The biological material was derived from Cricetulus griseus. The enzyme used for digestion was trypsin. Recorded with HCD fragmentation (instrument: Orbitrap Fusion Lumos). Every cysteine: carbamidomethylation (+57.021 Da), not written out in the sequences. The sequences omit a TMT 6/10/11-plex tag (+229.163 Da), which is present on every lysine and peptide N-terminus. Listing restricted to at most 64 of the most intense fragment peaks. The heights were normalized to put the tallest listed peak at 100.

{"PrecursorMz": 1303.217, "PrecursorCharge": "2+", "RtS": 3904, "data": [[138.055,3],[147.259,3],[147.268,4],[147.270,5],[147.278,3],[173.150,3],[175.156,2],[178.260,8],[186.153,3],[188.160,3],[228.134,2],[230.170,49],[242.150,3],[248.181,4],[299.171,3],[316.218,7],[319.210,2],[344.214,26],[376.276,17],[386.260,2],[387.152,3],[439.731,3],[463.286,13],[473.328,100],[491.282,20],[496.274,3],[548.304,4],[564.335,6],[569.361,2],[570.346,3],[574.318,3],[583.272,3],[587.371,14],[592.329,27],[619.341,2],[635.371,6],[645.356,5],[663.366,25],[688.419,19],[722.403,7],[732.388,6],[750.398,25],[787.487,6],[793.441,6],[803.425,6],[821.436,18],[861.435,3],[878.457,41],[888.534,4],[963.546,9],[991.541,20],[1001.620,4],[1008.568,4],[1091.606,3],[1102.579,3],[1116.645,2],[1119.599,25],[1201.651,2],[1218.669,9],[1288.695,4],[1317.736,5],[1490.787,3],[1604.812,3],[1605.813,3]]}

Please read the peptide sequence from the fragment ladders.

The precursor appears at m/z 1303.217 with charge 2+; its neutral mass is 2604.419 Da.

y fragments, read from the C-terminus, starting with one water and one proton (19.018):
y1 376.276: +357.258 = K(+229.16)
y2 473.328: +97.052 = P
y3 587.371: +114.043 = N
y4 688.419: +101.048 = T
y5 787.487: +99.068 = V
y6 888.534: +101.047 = T
y7 1001.620: +113.086 = L/I
y8 1116.645: +115.025 = D
y10 1288.695: +172.050 = a gap, perhaps D + G
Delta mass, final y ion to intact peptide (MH+): 1316.73 = a stretch of undetermined residues

From the N-terminus, the b series, with one proton (1.007) as its origin:
b1 344.214: +343.207 = N with the terminal +229.16
b2 491.282: +147.068 = F
b3 592.329: +101.047 = T
b4 663.366: +71.037 = A
b5 750.398: +87.032 = S
b6 821.436: +71.038 = A
b7 878.457: +57.021 = G
b8 991.541: +113.084 = L/I
b9 1119.599: +128.058 = Q
b10 1218.669: +99.070 = V
b11 1317.736: +99.067 = V
b? 1604.812: +287.076 = a stretch of undetermined residues

Combined: NFTASAGLQVV<172.050>DLTVTNPK. These steps give only the mass of each gap. L is written for L/I.

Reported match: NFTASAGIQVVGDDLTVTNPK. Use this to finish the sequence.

172.050: GD, 172.048 by calculation
The peptide's calculated mass is 2604.416 Da.

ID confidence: high, 99%
Fragment annotation: int. QV = 228.134; whole tag = 230.170; int. IQ = 242.150; int. GIQ = 299.171; a1 = 316.218; b1 = 344.214; y1 = 376.276; int. VGDD = 387.152; a2 = 463.286; y2 = 473.328; b2 = 491.282; a3 = 564.335; y3-18 = 569.361; y3-17 = 570.346; b3-18 = 574.318; y3 = 587.371; b3 = 592.329; a4 = 635.371; b4-18 = 645.356; b4 = 663.366; y4 = 688.419; a5 = 722.403; b5-18 = 732.388; b5 = 750.398; y5 = 787.487; a6 = 793.441; b6-18 = 803.425; b6 = 821.436; b7-17 = 861.435; b7 = 878.457; y6 = 888.534; a8 = 963.546; b8 = 991.541; y7 = 1001.620; a9 = 1091.606; b9-17 = 1102.579; y8 = 1116.645; b9 = 1119.599; b10-17 = 1201.651; b10 = 1218.669; y10 = 1288.695; b11 = 1317.736; b14 = 1604.812; b14 13C = 1605.813